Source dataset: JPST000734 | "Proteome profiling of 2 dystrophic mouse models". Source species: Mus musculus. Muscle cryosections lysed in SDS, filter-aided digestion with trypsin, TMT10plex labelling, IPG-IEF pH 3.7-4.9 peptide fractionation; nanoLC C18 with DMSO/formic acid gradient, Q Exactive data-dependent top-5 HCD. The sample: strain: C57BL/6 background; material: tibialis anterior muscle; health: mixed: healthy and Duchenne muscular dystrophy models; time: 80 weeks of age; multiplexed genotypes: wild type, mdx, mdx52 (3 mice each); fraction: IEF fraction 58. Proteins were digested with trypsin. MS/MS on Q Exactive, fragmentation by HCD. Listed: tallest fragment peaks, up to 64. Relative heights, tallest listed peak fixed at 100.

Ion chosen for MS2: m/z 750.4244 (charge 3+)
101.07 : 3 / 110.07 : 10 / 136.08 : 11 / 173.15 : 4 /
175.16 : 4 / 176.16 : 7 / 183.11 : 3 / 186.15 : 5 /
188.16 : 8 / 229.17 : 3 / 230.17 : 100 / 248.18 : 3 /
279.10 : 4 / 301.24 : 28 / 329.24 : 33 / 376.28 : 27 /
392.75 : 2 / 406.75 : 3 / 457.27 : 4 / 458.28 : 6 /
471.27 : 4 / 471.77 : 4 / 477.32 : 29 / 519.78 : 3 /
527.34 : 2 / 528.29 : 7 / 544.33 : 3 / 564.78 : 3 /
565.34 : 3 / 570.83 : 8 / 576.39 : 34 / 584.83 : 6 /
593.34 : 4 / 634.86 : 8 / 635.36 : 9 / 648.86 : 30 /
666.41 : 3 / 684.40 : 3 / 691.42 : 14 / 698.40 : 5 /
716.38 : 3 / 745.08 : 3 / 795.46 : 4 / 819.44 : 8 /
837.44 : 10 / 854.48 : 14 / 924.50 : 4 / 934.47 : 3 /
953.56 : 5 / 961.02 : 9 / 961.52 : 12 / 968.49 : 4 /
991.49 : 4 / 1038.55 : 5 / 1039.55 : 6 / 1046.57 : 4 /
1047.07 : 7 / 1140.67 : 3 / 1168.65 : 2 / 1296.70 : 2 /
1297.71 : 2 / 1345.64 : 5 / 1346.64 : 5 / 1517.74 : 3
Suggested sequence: (+229.16)-VPTREENLQVYN(+0.98)VTK(+229.16) (99%)
PTMs: a TMT 6/10/11-plex tag on the N-terminus, deamidation on N12 and a TMT 6/10/11-plex tag on K15
Elemental formula: C94[13C]8H167N23[15N]2O31
Calculated monoisotopic mass: 2248.2469 Da
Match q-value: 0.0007
Species: Mus musculus
Measured neutral mass: 2248.251 Da
Residues whose order the peaks leave open: P2-T3, R4-E5
Identified fragments: [(230.17, "intact tag"), (576.39, "y3"), (329.24, "b1"), (648.86, "b9++"), (477.32, "y2"), (301.24, "a1"), (376.28, "y1"), (691.42, "y4"), (854.48, "y5"), (961.52, "y14++ isotope"), (136.08, "imm. Y"), (837.44, "b12++"), (961.02, "y14++"), (528.29, "b7++"), (1039.55, "b7-NH3 isotope"), (584.83, "b8++"), (953.56, "y6"), (698.40, "b10++"), (1038.55, "b7-NH3"), (471.77, "b6++ isotope"), (471.27, "b6++"), (279.10, "YN(+0.98) internal"), (795.46, "b5-NH3"), (924.50, "b6-NH3"), (519.78, "b7-NH3++"), (406.75, "b5++"), (666.41, "b4-NH3"), (101.07, "imm. Q"), (527.34, "b3"), (1168.65, "b8"), (1297.71, "b9 isotope"), (1296.70, "b9")]